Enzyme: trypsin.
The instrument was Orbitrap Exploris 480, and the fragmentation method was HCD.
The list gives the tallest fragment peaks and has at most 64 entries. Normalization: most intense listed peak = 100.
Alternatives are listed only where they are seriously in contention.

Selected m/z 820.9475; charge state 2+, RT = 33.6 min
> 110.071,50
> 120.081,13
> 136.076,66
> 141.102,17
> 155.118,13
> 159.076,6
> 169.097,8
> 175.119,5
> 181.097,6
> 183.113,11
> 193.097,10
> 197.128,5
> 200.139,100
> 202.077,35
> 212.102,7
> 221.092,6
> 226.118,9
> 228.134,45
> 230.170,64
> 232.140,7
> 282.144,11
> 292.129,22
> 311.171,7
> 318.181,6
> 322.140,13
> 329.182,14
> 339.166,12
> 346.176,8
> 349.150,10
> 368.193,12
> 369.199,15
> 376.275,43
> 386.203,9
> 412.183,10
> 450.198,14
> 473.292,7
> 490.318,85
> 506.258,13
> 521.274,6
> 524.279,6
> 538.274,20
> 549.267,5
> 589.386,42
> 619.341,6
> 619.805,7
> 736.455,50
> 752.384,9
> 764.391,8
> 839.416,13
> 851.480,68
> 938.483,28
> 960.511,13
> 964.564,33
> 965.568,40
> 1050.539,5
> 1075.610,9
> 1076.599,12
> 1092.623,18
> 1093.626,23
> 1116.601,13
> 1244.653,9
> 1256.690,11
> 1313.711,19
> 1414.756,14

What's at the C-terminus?
K = lysine.

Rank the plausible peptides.
* NITGYQIDFVNK(+229.16) (0.99)

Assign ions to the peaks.
200.139 [a2]; 490.318 [y2]; 851.480 [y5]; 136.076 [imm Y]; 230.170 [whole tag]; 736.455 [y4]; 228.134 [b2]; 376.275 [y1]; 589.386 [y3]; 965.568 [y6 isotope]; 964.564 [y6]; 1093.626 [y7 isotope]; 292.129 [int(YQ)]; 1092.623 [y7]; 450.198 [int(TGYQ)]; 329.182 [b3]; 322.140 [int(TGY)]; 120.081 [imm F]; 368.193 [b4-H2O]; 193.097 [int(GY-CO)]; 349.150 [int(GYQ)]; 386.203 [b4]; 311.171 [b3-H2O]; 473.292 [y2-NH3]; 159.076 [int(TG)]; 521.274 [a5]; 221.092 [int(GY)]; 619.341 [y8-H2O 2+]; 549.267 [b5]